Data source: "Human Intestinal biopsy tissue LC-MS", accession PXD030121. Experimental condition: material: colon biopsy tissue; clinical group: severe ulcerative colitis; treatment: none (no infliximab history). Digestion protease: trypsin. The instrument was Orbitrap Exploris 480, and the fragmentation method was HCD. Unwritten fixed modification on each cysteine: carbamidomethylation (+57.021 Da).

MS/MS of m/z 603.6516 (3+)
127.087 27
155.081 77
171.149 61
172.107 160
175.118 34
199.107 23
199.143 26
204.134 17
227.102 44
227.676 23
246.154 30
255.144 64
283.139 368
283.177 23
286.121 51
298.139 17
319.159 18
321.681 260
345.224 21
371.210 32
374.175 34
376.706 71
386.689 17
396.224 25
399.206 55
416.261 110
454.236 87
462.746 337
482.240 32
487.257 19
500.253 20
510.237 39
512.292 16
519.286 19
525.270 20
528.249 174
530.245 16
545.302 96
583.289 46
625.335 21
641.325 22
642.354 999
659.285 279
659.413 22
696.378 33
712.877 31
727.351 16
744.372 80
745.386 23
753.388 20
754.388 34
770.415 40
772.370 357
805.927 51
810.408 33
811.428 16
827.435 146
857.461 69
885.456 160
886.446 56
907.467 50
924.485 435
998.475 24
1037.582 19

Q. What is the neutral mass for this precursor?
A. 1807.933 Da, which is the difference m/z − 1.00728 multiplied by 3.

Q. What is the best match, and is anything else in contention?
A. PGMLEMLLPGQPEAVAR (0.99)

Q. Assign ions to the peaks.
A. a2 at 127.09 | b2 at 155.08 | y1 at 175.12 | internal PE-CO at 199.11 | internal PE at 227.10 | y2 at 246.15 | internal PGQ at 283.14 | b3 at 286.12 | internal PEA at 298.14 | y6++ at 321.68 | y3 at 345.22 | a4 at 371.21 | internal MLE at 374.18 | y7-H2O++ at 376.71 | internal LPGQ at 396.22 | b4 at 399.21 | y4 at 416.26 | y9-NH3++ at 454.24 | y9++ at 462.75 | internal LEML at 487.26 | a5 at 500.25 | b5-H2O at 510.24 | y10++ at 519.29 | b5 at 528.25 | y5 at 545.30 | y6-NH3 at 625.34 | y6 at 642.35 | b6 at 659.29 | a7 at 744.37 | y7-NH3 at 753.39 | y7 at 770.42 | b7 at 772.37 | y8-NH3 at 810.41 | y8 at 827.44 | a8 at 857.46 | b8 at 885.46 | y9-NH3 at 907.47 | y9 at 924.49 | y10 at 1037.58

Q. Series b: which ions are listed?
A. b2, b3, b4, b5, b6, b7 and b8.

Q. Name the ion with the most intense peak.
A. m/z 642.354 is identified as y6, representing the last 6 residues (PEAVAR), charge 1+.

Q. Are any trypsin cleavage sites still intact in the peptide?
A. There are none.

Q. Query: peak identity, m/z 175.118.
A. m/z 175.118 = y1; the last residue (R), charge 1+.